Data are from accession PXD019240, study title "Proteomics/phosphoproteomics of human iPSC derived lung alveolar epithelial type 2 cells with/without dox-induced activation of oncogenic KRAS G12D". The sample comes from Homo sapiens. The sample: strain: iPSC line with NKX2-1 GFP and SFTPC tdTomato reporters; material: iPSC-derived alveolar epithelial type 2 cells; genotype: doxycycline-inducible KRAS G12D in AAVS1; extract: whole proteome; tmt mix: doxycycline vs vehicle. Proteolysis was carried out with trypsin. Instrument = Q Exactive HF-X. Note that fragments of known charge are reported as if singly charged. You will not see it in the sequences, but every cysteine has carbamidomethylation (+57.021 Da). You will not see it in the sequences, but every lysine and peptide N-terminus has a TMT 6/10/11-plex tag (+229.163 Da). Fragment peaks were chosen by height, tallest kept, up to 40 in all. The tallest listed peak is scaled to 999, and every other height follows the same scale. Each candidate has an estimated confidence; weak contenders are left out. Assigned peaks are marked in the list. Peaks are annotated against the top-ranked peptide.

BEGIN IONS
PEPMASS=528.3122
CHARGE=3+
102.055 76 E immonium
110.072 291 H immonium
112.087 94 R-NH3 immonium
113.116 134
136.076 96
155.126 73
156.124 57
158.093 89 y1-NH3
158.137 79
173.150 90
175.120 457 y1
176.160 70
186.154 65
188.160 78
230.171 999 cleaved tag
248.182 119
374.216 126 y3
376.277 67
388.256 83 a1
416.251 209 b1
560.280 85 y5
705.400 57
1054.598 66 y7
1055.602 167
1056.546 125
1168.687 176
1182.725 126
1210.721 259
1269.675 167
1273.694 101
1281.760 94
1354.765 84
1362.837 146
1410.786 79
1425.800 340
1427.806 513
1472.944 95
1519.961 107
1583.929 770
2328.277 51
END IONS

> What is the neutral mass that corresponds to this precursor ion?
1581.915 Da, found by subtracting 1.00728 from the m/z and multiplying the difference by 3.

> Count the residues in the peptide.
It has 9 residues.

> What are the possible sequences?
WLHKGEAQR
Certainty: 99%

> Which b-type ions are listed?
b1.

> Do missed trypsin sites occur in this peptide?
Yes, 1; the enzyme did not cut after K4.

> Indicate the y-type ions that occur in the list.
y1, y3, y5 and y7.

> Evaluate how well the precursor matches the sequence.
We calculate m/z 528.3121, so the error is +0.1 ppm.